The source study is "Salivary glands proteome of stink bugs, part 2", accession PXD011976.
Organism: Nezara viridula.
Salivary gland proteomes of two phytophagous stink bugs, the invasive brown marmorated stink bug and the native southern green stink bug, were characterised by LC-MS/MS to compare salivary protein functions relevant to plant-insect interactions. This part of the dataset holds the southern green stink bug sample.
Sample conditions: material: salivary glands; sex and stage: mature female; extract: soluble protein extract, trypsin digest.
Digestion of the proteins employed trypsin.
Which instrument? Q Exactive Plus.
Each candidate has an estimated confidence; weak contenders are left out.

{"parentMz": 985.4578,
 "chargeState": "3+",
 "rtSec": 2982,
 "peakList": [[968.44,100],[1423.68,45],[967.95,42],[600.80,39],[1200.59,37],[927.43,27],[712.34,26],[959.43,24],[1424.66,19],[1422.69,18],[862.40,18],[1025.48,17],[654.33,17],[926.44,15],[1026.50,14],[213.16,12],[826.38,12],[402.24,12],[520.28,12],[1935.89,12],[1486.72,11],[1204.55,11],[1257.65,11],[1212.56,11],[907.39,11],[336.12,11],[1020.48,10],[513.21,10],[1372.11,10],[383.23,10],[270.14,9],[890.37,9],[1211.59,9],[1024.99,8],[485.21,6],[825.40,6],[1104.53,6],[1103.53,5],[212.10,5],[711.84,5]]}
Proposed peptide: IVDGYMNNLPNGGWPNWVTGN(+0.98)HDNLR (0.80); or another sequence or form (0.20)
Fragment assignments:
mz,ion
1423.68,y12
967.95,y17++
927.43,y8
712.34,y12++
959.43,y17-NH3++
862.40,y15++
654.33,y5
1026.50,y9
213.16,b2
826.38,y7
402.24,y3
1212.56,y10
907.39,b8
336.12,int DGY
1020.48,b9
890.37,b8-NH3
212.10,int PN